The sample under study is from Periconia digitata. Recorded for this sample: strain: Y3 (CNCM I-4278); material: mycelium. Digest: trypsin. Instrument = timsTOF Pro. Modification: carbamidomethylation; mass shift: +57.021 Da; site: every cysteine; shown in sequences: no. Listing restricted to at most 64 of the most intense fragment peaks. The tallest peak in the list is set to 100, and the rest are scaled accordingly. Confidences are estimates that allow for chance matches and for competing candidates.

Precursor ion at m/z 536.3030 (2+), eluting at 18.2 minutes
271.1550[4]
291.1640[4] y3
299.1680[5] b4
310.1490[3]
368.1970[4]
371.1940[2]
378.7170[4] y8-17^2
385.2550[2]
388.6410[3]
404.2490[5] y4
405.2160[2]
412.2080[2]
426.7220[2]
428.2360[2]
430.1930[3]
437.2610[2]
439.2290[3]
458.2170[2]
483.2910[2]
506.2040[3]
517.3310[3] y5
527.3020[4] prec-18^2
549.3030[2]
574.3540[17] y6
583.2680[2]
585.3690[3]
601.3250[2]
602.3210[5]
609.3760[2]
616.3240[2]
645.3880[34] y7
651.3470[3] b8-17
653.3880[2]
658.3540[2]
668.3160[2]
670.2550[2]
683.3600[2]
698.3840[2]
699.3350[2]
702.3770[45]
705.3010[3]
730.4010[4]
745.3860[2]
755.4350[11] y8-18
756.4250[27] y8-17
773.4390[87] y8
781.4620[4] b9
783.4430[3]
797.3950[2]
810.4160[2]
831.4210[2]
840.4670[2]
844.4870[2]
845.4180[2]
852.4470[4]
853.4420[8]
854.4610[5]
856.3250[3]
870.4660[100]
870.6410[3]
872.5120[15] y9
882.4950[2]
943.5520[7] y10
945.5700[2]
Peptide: GAAVQAGILSGK
Reliability: high
Modified residues: none
Chemical formula: C46H82N14O15
Calculated mass: 1070.6084 Da
Precursor error: -15.8 ppm
Share of listed intensity explained: 46%
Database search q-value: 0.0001
Protein match: non-chaperonin molecular chaperone ATPase (PDIGIT_LOCUS2044, A0A9W4U319)
Residues: 376-387
Organism: Periconia digitata
Observed mass: 1070.591 Da
Specificity: one end was not made by the enzyme